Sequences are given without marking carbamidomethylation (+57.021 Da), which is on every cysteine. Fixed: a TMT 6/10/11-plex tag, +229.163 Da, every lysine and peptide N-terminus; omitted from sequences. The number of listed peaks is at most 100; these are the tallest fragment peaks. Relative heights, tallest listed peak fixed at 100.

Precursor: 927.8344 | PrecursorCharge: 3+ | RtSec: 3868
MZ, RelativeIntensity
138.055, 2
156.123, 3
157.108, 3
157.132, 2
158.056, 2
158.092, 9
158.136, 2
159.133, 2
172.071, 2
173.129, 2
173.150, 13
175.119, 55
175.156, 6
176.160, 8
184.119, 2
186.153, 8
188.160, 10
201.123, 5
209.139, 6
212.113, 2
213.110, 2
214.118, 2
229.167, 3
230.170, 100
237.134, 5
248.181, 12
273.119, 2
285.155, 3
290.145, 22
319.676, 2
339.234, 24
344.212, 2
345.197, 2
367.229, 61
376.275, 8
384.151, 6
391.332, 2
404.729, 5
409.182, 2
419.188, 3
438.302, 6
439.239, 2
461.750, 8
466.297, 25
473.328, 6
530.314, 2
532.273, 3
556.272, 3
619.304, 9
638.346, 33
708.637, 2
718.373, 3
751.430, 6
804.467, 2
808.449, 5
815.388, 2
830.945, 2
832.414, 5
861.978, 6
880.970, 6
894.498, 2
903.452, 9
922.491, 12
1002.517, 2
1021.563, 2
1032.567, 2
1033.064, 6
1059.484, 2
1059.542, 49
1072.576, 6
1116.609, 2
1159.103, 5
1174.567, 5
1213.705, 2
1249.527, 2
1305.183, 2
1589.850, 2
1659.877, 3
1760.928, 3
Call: HVGDLGNVTAGKDGVANVSIEDR
Posterior probability: 99%
Formula: C112[13C]8H199N33[15N]2O40
Explained intensity: 78%
Cleavages seen: 19 of 22
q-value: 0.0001
Source protein: Superoxide dismutase [Cu-Zn] (Sod1, P08228)
Location: 81-103
Observed mass: 2780.481 Da
Order not fixed by the main ion series: G3-D4, A10-K12
Ions assigned:
230.17: cleaved tag
367.23: b1
175.12: y1
1059.54: y10
638.35: b4
466.30: b2
339.23: a1
290.15: y2
922.49: b7
158.09: y1-NH3
619.30: y5
903.45: y8
461.75: b7^2
1072.58: y19^2
438.30: a2
861.98: b13^2
880.97: y15^2
751.43: b5
808.45: b6
404.73: b6^2
201.12: int(VT)
832.41: y7
1174.57: y11
718.37: y6
419.19: y3
285.16: int(LGN)
532.27: y4
1760.93: y15
157.11: y1-H2O
1659.88: y14
1032.57: b17^2
273.12: y2-NH3
815.39: y7-NH3
1021.56: b8
530.31: int(GKD)
804.47: b12^2
173.13: int(VT-CO)
1002.52: y9
894.50: a7
1116.61: b19-H2O^2
319.68: b4^2
172.07: int(GN)
214.12: int(NV)
184.12: b1^2

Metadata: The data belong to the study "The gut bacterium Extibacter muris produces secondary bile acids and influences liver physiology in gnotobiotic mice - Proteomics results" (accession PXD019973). Sample from Mus musculus. Liver lysed in urea/CHAPS buffer, desalted, TMT-10-plex labelled; nano-UPLC (C18, 150 min gradient) on Q Exactive HF; search against mouse UniProt in ProteomeDiscoverer 2.2. Sample conditions: material: liver. The proteins had been digested by trypsin. Instrument of acquisition: Q Exactive HF.